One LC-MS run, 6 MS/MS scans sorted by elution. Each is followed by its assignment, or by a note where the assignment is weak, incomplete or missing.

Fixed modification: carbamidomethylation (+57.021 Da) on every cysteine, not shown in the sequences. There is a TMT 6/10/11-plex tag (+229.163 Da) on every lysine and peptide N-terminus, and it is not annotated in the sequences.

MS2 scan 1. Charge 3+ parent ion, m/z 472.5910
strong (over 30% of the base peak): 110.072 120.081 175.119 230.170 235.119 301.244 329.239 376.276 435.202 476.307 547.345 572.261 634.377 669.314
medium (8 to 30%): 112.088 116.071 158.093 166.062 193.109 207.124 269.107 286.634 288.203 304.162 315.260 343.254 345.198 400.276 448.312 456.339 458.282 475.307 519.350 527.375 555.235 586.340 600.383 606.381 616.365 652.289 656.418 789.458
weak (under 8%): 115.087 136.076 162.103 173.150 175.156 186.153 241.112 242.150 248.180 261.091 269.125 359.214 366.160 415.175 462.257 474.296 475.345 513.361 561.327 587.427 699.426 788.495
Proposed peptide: VFASLPHMER
P(correct): 0.99
Precursor mass error: -5.8 ppm
Backbone bonds with an ion: 9 of 9
Neutral mass: 1414.751 Da
Order not fixed by the main ion series: none
Explained peaks:
ion	m/z
tag ion	230.17
y(1)	175.12
imm. H	110.07
b(2)	476.31
b(3)	547.35
b(1)	329.24
y(3)	435.20
b(4)	634.38
y(4)	572.26
internal PH	235.12
y(5)	669.31
imm. F	120.08
a(1)	301.24
y(4) 2+	286.63
b(4)-H2O	616.37
a(4)	606.38
internal HM	269.11
a(3)	519.35
y(1)-NH3	158.09
internal PH-CO	207.12
a(2)	448.31
imm. R-NH3	112.09
y(5)-NH3	652.29
y(4)-NH3	555.24
y(2)	304.16
internal ME	261.09
internal PHM	366.16
internal HM-CO	241.11

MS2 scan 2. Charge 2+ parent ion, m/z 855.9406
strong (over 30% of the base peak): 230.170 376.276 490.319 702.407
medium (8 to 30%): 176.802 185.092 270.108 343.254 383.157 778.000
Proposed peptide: LMLDMDGTDNK
P(correct): 0.90
Precursor mass error: -3.9 ppm
Backbone bonds with an ion: 4 of 10
Neutral mass: 1709.867 Da
Order not fixed by the main ion series: M2-D4, M5-D9
Explained peaks:
ion	m/z
tag ion	230.17
y(1)	376.28
b(4)	702.41
y(2)	490.32
b(1)	343.25

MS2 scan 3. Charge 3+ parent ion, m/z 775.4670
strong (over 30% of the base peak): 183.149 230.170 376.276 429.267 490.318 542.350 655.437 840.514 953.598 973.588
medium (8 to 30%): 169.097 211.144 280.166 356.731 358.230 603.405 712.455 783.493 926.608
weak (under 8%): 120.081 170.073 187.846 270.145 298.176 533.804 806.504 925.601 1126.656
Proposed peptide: QALLGAGLPLSTPATTINK
P(correct): 0.99
Precursor mass error: -3.8 ppm
Backbone bonds with an ion: 12 of 18
Neutral mass: 2323.379 Da
Order not fixed by the main ion series: P9-T12, P13-T16
Explained peaks:
ion	m/z
b(7)	840.51
tag ion	230.17
b(3)	542.35
b(8)	953.60
b(2)	429.27
y(1)	376.28
y(2)	490.32
internal LP-CO	183.15
y(7)	973.59
b(4)	655.44
b(6)	783.49
b(5)	712.46
y(3)	603.41
internal LP	211.14
b(1)	358.23
internal PLS-H2O	280.17
internal PA	169.10
internal PLS	298.18
internal TPA	270.15
a(8)	925.60

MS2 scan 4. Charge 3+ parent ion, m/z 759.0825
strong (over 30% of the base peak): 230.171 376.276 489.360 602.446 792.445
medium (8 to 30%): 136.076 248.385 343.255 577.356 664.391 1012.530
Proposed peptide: SLFSQYGTVTECAIIK
P(correct): 0.90
Precursor mass error: -3.5 ppm
Backbone bonds with an ion: 7 of 15
Neutral mass: 2274.226 Da
Order not fixed by the main ion series: S1-F3, Y6-G7, T8-A13
Explained peaks:
ion	m/z
y(2)	489.36
y(1)	376.28
b(5)	792.45
tag ion	230.17
y(3)	602.45
b(3)	577.36
imm. Y	136.08
b(4)	664.39
b(7)	1012.53

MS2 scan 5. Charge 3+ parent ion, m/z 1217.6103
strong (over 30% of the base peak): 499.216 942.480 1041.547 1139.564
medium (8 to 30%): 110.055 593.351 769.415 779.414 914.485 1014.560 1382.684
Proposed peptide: SYIEGYVPSQADIAVFDALSGVPSADLCHALR
P(correct): 0.60
Neutral mass: 3649.809 Da
Explained peaks:
ion	m/z
b(7)	1041.55
y(10)	1139.56
b(6)	942.48
internal PSQAD	499.22
y(6)	769.42
a(6)	914.49
b(5)	779.41
y(13)	1382.68
b(3)	593.35

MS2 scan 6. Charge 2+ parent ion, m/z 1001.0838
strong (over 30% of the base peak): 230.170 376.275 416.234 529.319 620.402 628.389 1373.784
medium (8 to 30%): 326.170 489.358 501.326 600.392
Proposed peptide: GELVPLDTVLDMIK
P(correct): 0.90
Precursor mass error: -5.1 ppm
Backbone bonds with an ion: 6 of 13
Neutral mass: 2000.153 Da
Order not fixed by the main ion series: G1-E2, P5-D11
Explained peaks:
ion	m/z
b(3)	529.32
b(4)	628.39
b(2)	416.23
tag ion	230.17
y(3)	620.40
y(1)	376.28
y(10)	1373.78
a(4)	600.39
a(3)	501.33
y(2)	489.36
internal PLD	326.17

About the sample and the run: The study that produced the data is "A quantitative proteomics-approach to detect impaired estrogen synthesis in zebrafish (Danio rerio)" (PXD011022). organism=Danio rerio. Sample details: material: testis; time: 21 days exposure. Cleaved with trypsin. Acquired on Q Exactive.